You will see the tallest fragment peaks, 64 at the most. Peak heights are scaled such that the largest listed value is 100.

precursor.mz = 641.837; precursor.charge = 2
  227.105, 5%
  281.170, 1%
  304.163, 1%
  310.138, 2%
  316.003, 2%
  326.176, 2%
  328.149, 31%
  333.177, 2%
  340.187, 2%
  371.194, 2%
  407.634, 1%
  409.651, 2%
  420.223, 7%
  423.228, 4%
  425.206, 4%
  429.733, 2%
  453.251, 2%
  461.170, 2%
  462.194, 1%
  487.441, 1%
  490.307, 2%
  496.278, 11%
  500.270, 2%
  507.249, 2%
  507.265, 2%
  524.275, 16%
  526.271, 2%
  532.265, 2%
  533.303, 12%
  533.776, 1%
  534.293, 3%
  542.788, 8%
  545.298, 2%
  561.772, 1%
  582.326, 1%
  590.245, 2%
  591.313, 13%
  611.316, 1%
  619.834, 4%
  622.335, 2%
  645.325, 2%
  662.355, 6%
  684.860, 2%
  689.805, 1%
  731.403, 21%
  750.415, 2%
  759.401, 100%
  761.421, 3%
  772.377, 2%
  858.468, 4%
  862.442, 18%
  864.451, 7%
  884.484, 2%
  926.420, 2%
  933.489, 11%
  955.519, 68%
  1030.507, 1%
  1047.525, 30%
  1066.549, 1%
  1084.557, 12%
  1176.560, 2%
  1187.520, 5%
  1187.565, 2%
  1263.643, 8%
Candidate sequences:
- TPEPVPELSTGR (confident, 99%)
Modified residues: none
Molecular formula: C55H91N15O20
Bond coverage: 8 of 11
Protein match: 2-polyprenylphenol 6-hydroxylase accessory protein ubiB (CCNA_03421, A0A0H3CD82)
Position in protein: 219-230
Species: Caulobacter vibrioides
Neutral mass: 1281.659 Da
Fragment assignments: 227.105 internal-PE, 310.138 b3-H2O, 328.149 b3, 340.187 internal-PEL, 371.194 y7-H2O^2+, 420.223 y4, 423.228 internal-PEPV, 425.206 b4, 429.733 y8^2+, 496.278 a5, 524.275 b5, 533.303 y5, 533.776 y10-H2O^2+, 542.788 y10^2+, 591.313 y11^2+, 645.325 y6-NH3, 662.355 y6, 759.401 y7, 858.468 y8, 955.519 y9, 1066.549 y10-H2O, 1084.557 y10

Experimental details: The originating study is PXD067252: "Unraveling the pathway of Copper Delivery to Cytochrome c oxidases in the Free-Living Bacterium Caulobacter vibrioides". The sample derives from Caulobacter vibrioides NA1000. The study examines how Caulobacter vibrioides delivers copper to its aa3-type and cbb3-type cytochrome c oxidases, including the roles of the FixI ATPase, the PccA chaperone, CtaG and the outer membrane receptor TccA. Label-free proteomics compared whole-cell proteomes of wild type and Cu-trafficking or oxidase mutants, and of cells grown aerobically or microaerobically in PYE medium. Conditions of this sample: strain: NA1000; material: whole cells. Digest: trypsin. The peptides were measured on timsTOF Pro.